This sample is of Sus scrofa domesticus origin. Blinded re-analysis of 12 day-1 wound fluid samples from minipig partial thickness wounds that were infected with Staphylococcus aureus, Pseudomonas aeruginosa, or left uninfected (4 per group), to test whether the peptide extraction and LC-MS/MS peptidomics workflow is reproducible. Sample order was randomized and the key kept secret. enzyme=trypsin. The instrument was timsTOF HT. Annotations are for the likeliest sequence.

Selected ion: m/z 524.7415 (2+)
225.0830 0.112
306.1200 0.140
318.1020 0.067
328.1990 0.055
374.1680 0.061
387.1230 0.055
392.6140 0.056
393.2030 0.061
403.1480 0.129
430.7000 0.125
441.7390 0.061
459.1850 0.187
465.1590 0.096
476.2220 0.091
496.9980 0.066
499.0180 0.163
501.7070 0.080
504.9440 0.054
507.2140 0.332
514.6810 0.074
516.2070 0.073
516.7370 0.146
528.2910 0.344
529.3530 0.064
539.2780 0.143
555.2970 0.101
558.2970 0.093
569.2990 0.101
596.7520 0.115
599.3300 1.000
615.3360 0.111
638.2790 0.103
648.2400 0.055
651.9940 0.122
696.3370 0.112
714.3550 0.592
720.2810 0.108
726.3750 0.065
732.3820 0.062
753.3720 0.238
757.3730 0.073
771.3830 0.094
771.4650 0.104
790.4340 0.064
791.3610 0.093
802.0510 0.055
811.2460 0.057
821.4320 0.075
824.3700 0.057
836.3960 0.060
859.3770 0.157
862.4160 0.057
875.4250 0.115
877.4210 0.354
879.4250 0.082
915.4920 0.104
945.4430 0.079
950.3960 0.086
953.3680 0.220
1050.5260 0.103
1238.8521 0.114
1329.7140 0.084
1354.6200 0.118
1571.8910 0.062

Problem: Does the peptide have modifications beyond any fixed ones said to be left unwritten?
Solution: No, none.

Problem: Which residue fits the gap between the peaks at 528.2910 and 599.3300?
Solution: The observed gap, 71.0390, agrees with the residue mass of alanine (A), 71.0371.

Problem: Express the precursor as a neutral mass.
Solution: Applying (m/z − 1.00728) × 2 yields 1047.468 Da.

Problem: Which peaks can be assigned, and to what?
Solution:
  430.7000 y8-NH3++
  528.2910 y5
  599.3300 y6
  714.3550 y7
  859.3770 b8-NH3
  877.4210 y8

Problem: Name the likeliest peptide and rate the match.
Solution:
- GNYDAAQRGP (confidence 99%)

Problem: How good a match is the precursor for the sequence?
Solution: With a calculated m/z of 524.7440, the error comes to -4.7 ppm.

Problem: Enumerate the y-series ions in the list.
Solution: y5, y6, y7 and y8.